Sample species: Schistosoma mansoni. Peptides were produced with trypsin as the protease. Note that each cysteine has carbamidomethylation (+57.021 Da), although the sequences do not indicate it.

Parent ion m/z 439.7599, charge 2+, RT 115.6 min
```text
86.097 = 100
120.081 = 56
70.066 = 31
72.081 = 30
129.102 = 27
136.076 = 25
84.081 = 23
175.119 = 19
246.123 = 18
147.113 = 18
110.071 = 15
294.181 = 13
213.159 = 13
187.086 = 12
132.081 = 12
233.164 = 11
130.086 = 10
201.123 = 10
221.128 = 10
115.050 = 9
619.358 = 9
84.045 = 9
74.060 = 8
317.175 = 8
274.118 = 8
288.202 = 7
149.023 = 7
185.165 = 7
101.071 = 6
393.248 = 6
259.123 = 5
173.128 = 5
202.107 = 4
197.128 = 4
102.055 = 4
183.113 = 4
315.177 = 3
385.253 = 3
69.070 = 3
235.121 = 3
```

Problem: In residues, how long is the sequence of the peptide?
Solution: Its length is 7 residues.

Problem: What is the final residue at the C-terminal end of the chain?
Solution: Lysine, symbol K.

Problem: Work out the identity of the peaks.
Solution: y1+ (147.113); y2+ (294.181); y3+ (393.248); b2+ (274.118); y1-H2O+ (129.102); y1-NH3+ (130.086); a2+ (246.123); int. VI-CO (185.165); int. VI (213.159); imm(V) (72.081); imm(K-NH3) (84.081); imm(L/I) (86.097); imm(F) (120.081)

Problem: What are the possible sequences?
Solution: SWVIVFK
Reliability: 98%

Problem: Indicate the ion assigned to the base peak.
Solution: m/z 86.097 is labelled imm(L/I), which refers to the immonium ion of leucine or isoleucine.

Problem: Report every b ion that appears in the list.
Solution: b2.

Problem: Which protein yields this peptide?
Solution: Putative phosphatidylinositol-binding clathrin assembly protein (A0A3Q0KRJ1), residues 87 to 93.